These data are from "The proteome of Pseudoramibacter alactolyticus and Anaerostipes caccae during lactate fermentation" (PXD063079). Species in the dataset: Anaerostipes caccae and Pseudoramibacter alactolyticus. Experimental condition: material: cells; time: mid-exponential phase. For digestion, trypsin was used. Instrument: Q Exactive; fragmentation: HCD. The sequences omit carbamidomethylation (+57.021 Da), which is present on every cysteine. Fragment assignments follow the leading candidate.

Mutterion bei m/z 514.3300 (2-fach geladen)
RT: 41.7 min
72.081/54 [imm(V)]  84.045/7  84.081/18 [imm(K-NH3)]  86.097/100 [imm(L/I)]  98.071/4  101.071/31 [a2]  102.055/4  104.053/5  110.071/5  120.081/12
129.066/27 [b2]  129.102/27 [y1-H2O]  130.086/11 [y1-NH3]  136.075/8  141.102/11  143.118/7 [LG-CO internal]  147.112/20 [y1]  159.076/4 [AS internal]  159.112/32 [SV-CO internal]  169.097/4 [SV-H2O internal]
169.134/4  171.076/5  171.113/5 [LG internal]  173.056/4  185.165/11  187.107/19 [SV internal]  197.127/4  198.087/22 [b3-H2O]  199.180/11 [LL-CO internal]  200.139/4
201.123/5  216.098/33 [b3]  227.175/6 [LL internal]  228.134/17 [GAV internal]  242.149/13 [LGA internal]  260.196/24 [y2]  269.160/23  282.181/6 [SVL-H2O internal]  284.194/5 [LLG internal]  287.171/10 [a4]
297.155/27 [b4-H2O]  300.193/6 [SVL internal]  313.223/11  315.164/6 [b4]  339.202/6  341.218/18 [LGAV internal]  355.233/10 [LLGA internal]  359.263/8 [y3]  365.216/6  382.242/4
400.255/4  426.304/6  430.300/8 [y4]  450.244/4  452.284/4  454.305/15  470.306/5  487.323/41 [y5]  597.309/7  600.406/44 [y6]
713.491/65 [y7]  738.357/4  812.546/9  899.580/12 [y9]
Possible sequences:
1) GASVLLGAVLK (secure)
Modified residues: none
Molecular formula: C47H86N12O13
Explained intensity: 79%
Source protein: Amidase, hydantoinase/carbamoylase family (HMP0721_0285, E6ME52)
Measured neutral mass: 1026.645 Da